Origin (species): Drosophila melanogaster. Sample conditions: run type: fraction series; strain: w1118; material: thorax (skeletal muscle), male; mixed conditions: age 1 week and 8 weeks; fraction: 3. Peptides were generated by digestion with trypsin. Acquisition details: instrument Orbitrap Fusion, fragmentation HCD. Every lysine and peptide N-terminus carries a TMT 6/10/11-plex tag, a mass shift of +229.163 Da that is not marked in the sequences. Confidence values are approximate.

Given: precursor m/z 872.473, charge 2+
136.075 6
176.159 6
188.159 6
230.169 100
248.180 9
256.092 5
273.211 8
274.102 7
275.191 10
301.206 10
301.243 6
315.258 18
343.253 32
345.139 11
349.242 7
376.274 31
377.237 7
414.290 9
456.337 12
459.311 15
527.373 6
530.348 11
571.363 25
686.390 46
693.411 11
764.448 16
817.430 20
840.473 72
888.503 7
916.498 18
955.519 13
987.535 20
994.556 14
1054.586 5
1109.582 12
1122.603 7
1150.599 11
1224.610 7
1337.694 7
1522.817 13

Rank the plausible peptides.
LIDDMVAYAM[Oxidation]K
Confidence: 99%

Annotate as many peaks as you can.
136.08 (immonium Y) | 230.17 (cleaved tag) | 315.26 (a1) | 343.25 (b1) | 376.27 (y1) | 456.34 (b2) | 459.31 (y2-CH4SO) | 530.35 (y3-CH4SO) | 571.36 (b3) | 686.39 (b4) | 693.41 (y4-CH4SO) | 764.45 (y5-CH4SO) | 817.43 (b5) | 840.47 (p-CH4SO++) | 888.50 (a6) | 916.50 (b6) | 987.54 (b7) | 994.56 (y7-CH4SO) | 1109.58 (y8-CH4SO) | 1122.60 (a8) | 1150.60 (b8) | 1224.61 (y9-CH4SO) | 1337.69 (y10-CH4SO)